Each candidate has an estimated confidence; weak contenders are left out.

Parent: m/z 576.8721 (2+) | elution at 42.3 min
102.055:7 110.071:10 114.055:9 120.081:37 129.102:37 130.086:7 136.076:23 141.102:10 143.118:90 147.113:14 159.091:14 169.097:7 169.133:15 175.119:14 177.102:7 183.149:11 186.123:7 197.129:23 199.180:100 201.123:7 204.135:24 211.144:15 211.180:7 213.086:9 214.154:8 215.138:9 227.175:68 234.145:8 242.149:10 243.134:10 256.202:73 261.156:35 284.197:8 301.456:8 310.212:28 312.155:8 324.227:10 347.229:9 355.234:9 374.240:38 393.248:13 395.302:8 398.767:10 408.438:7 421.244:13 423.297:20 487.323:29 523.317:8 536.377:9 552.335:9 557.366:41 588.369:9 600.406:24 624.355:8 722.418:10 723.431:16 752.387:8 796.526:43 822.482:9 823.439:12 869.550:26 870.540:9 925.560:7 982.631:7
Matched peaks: 143.118 -> a1, 256.202 -> a2, 557.366 -> y5, 129.102 -> y1-H2O, 869.550 -> y9, 147.113 -> y1, 242.149 -> int LGA, 324.227 -> int LPL, 347.229 -> y3, 234.145 -> y2, 284.197 -> b2, 982.631 -> y10, 130.086 -> y1-NH3
Peptide matches:
  [Carbamidomethyl]-LLGAALPLLSK, 0.30
Precursor neutral mass: 1151.730 Da

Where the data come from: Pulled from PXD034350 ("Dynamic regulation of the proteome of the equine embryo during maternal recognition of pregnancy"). Taxon: Equus caballus. The study examines how the proteome and transcriptome of the equine embryo change during maternal recognition of pregnancy. Embryos were collected by uterine flushing from mares on days 10 to 13 after ovulation, and proteins were compared mainly between small (≤5 mm) and large (≥7 mm) embryos. Recorded for this sample: material: embryo (conceptus). Protease for the digest: trypsin. Tandem mass spectra were obtained on Q Exactive HF by means of HCD fragmentation.